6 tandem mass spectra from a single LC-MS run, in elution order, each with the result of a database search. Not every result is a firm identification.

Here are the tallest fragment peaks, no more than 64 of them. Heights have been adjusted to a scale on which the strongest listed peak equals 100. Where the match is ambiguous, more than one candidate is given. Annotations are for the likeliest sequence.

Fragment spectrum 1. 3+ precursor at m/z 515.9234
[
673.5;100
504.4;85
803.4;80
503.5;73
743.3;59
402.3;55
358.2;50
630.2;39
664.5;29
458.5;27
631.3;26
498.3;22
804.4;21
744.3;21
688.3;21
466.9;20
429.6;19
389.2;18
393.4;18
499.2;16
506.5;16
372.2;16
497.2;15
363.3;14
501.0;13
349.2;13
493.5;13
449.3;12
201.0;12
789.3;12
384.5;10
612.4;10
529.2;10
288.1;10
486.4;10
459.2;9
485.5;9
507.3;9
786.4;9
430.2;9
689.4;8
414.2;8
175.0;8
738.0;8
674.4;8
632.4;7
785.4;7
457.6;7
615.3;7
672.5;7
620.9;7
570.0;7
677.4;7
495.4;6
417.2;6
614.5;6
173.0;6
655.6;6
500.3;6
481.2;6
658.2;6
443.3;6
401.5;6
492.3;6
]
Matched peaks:
mz,ion
173.0,a2
175.0,y1
201.0,b2
288.1,y2
363.3,b7-H2O 2+
372.2,b7 2+ or y3-NH3
389.2,y3
402.3,y7 2+
414.2,b4
429.6,b8 2+
449.3,b9-H2O 2+ or y12 3+
459.2,y8 2+
529.2,b5
620.9,b12-H2O 2+
630.2,b6 or b12 2+
631.3,y5
632.4,y5 iso1
673.5,y12 2+
677.4,b13-H2O 2+
688.3,y6
689.4,y6 iso1
738.0,y13 2+
743.3,b7
744.3,b7 iso1
786.4,y7-NH3
803.4,y7
804.4,y7 iso1
Likeliest peptide: AEGRDTIN[Deamidated]GQNTIR
Match confidence: weak, 55%
Competing matches: AEGRDTINGQN[Deamidated]TIR - very weak, 35%; AEGRDTINGQ[Deamidated]NTIR - very weak, 10%

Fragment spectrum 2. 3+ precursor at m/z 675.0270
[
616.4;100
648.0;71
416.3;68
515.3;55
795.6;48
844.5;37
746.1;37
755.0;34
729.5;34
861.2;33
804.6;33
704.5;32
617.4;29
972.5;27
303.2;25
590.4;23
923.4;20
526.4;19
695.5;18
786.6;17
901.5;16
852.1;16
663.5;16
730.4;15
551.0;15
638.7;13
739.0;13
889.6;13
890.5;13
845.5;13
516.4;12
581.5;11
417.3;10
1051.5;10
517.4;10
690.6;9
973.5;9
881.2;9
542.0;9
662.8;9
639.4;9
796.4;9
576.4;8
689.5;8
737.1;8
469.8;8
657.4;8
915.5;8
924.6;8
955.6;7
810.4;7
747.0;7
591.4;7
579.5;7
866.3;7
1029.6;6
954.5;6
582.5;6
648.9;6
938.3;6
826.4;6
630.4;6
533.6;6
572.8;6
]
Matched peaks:
mz,ion
303.2,y3
416.3,y4
417.3,y4 iso1
515.3,y5
516.4,y5 iso1
526.4,b9 2+
542.0,y11-H2O 2+
551.0,y11 2+
590.4,b11 2+
616.4,y6
617.4,y6 iso1
648.0,b12 2+
695.5,b13-H2O 2+
704.5,b13 2+
729.5,y7
730.4,y7 iso1
746.1,b14-H2O 2+
755.0,b14 2+
795.6,b15-H2O 2+
804.6,b15 2+
810.4,b7
826.4,y8-H2O
844.5,y8
845.5,y8 iso1
852.1,b16-H2O 2+
861.2,b16 2+
889.6,b17 2+
915.5,y9
923.4,b8
924.6,b8 iso1
954.5,y10-H2O
972.5,y10
973.5,y10 iso1
1051.5,b9
Likeliest peptide: IDGTH[Carbamidomethyl]QTLQGADLTVIGAR
Match confidence: weak, 40%
Competing matches: [Carbamidomethyl]-IDGTHQTLQGADLTVIGAR - very weak, 25%; ID[Carbamidomethyl]GTHQTLQGADLTVIGAR - very weak, 5%

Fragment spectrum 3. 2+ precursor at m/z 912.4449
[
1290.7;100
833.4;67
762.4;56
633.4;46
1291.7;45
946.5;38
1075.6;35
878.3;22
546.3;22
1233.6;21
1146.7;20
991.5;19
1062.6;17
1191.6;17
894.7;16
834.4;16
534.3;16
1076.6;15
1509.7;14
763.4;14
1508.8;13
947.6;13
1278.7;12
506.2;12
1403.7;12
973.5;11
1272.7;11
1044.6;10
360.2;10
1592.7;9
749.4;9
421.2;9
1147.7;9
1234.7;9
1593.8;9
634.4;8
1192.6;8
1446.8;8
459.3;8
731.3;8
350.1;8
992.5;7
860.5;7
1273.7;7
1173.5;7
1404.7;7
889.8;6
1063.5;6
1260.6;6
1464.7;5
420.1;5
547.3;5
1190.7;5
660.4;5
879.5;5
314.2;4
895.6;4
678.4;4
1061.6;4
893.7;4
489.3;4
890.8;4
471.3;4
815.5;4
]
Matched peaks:
mz,ion
350.1,b3
360.2,y3
421.2,b4
459.3,y4
506.2,a5
534.3,b5
546.3,y5
547.3,y5 iso1
633.4,y6
634.4,y6 iso1
660.4,b7-H2O
678.4,b7
731.3,b8-H2O
749.4,b8
762.4,y7
763.4,y7 iso1
815.5,y8-H2O
833.4,y8
834.4,y8 iso1
860.5,b9-H2O
878.3,b9
946.5,y9
947.6,y9 iso1
973.5,b10-H2O
991.5,b10
992.5,b10 iso1
1044.6,b11-H2O
1062.6,b11
1063.5,b11 iso1
1075.6,y10
1076.6,y10 iso1
1146.7,y11
1147.7,y11 iso1
1173.5,b12-H2O
1191.6,b12
1192.6,b12 iso1
1233.6,y12
1234.7,y12 iso1
1260.6,b13-H2O
1272.7,y13-H2O
1278.7,b13
1290.7,y13
1291.7,y13 iso1
1403.7,y14
1404.7,y14 iso1
1446.8,b15-H2O
1464.7,b15
1592.7,b16
1593.8,b16 iso1
Likeliest peptide: YAN[Deamidated]AIGSAELAESSVQGR
Match confidence: strong, 95%
Explained intensity: 89% | Bonds covered: 14 of 17 | Order not fixed by the main ion series: Y1-N3, G17-R18

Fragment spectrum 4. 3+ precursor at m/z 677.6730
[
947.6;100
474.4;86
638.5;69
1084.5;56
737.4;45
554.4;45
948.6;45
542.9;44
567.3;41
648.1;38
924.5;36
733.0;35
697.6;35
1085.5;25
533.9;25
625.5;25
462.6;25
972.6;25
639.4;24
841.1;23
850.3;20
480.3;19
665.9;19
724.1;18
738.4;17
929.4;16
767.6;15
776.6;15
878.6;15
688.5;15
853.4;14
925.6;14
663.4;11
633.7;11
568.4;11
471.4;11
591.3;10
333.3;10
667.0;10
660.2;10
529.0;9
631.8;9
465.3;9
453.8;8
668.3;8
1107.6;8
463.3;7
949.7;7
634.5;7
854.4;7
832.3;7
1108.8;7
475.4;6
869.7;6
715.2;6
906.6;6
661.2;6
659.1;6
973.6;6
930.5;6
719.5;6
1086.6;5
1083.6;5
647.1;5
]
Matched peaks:
mz,ion
333.3,y3
453.8,b9-H2O 2+
462.6,b9 2+
474.4,y9 2+
480.3,y4
533.9,b10-H2O 2+
542.9,b10 2+
554.4,y10 2+
567.3,y5
591.3,b11 2+
638.5,y6
639.4,y6 iso1
648.1,b12 2+
663.4,b6-H2O
688.5,b13-H2O 2+
697.6,b13 2+
724.1,b14-H2O 2+ or y14-NH3 2+
737.4,y7
738.4,y7 iso1
767.6,b15-H2O 2+
776.6,b15 2+
841.1,b16-H2O 2+
850.3,b16 2+
853.4,b8
854.4,b8 iso1
878.6,b17 2+
924.5,b9
925.6,b9 iso1
929.4,b18 2+
947.6,y9 or y18 2+
1084.5,b10
1085.5,b10 iso1
1107.6,y10
Likeliest peptide: HLSETLN[Deamidated]GAC[Carbamidomethyl]PIVASFGTR
Match confidence: strong, 95%
Explained intensity: 74% | Bonds covered: 11 of 18 | Order not fixed by the main ion series: H1-G8

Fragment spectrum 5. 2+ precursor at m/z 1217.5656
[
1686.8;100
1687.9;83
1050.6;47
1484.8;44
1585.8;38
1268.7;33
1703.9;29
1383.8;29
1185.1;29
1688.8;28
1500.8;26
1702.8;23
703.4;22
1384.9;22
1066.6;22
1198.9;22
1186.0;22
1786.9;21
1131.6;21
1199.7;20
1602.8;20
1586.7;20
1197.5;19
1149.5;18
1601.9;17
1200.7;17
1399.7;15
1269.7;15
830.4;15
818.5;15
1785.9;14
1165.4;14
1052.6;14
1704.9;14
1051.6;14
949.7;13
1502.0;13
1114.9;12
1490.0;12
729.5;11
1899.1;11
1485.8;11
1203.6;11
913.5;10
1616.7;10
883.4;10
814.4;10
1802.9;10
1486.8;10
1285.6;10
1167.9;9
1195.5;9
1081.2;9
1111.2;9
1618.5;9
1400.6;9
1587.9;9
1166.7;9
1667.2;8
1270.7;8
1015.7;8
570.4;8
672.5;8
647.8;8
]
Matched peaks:
mz,ion
703.4,y7
729.5,b8-H2O
818.5,y8
830.4,b9-H2O
949.7,y9 or b10
1050.6,y10 or b11
1268.7,y12
1269.7,y12 iso1
1383.8,y13
1384.9,y13 iso1
1484.8,y14
1485.8,y14 iso1
1585.8,y15
1586.7,y15 iso1
1686.8,y16
1687.9,y16 iso1
1702.8,a17
1785.9,y17
1899.1,y18
Likeliest peptide: GDGSAM[Oxidation]LVTTTDAFTMDDLLSGAK picked at isotope +1
Match confidence: very strong, 99%
Explained intensity: 47% | Bonds covered: 9 of 23 | Order not fixed by the main ion series: G1-M6, A13-M16, D18-K24

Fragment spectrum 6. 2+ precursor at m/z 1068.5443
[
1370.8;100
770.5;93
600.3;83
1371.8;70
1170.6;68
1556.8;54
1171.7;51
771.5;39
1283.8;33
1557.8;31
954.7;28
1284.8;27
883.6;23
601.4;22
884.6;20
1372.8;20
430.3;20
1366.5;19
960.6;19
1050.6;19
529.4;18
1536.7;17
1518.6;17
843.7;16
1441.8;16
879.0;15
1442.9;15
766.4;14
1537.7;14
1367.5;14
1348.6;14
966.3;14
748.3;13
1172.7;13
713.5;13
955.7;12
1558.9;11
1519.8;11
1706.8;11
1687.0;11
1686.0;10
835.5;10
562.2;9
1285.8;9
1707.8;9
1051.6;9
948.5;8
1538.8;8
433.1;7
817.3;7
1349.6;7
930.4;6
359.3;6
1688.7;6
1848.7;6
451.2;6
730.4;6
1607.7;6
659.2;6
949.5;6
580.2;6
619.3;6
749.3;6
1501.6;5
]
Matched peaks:
mz,ion
359.3,y3
430.3,y4
433.1,b4-H2O
451.2,b4
529.4,y5
562.2,b5-H2O
580.2,b5
600.3,y6
601.4,y6 iso1
713.5,y7
748.3,b7-H2O
766.4,b7
770.5,y8
771.5,y8 iso1
843.7,y17 2+
879.0,y18 2+
883.6,y9
948.5,b9-H2O
954.7,y10
955.7,y10 iso1
960.6,y19 2+
966.3,b9
1170.6,y12
1171.7,y12 iso1
1283.8,y13
1284.8,y13 iso1
1348.6,b13-H2O
1366.5,b13
1367.5,b13 iso1
1370.8,y14
1371.8,y14 iso1
1441.8,y15
1442.9,y15 iso1
1518.6,b15-H2O
1519.8,b15-H2O iso1
1536.7,b15
1537.7,b15 iso1
1556.8,y16
1557.8,y16 iso1
1607.7,b16
1686.0,y17
1687.0,y17 iso1
1688.7,b17-H2O
1706.8,b17
1707.8,b17 iso1
1848.7,b19
Likeliest peptide: ESYAEN[Deamidated]ASLTDALGIAVAALR
Match confidence: strong, 95%
Explained intensity: 86% | Bonds covered: 17 of 20 | Order not fixed by the main ion series: E1-S2, T10-D11, L20-R21

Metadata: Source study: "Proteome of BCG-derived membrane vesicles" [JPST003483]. Source organism: Mycobacterium tuberculosis variant bovis BCG. Sample details: strain: BCG; material: membrane vesicles; extract: SDS-PAGE in-gel tryptic digest. The protease used was trypsin. Run on LTQ Orbitrap Velos Pro. The fragment scans are low resolution (about ±0.5 m/z).